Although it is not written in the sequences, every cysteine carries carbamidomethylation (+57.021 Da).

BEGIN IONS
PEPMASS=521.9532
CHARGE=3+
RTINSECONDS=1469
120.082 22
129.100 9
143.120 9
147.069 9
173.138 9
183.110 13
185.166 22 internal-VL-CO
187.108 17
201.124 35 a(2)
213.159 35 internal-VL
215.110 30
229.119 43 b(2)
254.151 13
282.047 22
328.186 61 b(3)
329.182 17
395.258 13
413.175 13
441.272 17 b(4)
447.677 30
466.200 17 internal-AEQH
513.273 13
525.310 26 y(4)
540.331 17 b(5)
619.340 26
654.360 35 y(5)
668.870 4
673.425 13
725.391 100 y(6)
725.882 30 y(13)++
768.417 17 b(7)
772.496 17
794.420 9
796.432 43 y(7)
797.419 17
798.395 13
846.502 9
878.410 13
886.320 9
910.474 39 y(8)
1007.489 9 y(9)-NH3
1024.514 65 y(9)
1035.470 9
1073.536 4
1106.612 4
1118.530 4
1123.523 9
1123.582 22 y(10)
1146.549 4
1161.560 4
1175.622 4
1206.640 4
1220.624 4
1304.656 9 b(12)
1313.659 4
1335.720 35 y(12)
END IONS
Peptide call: IDVLVNNAAEQHLK (near certain)
Chemical formula: C68H114N20O22 | Mass error: -2.5 ppm | Matched intensity: 62% | Bond coverage: 11 of 13 | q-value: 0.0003 | Organism: Cicer arietinum | Stretches of unproven order: Q11-H12, L13-K14

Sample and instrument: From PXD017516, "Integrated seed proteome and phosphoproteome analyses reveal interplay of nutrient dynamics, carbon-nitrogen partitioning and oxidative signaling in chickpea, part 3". Sample source (organism): Cicer arietinum. Phenol extraction with methanolic ammonium acetate precipitation, TFE-based in-solution trypsin digestion, TiO2 phosphopeptide enrichment; LC-MS/MS on TripleTOF 6600. Recorded for this sample: material: seed; extract: TiO2 phosphopeptide enrichment. The digesting enzyme was trypsin. The measurements were made on TripleTOF 6600.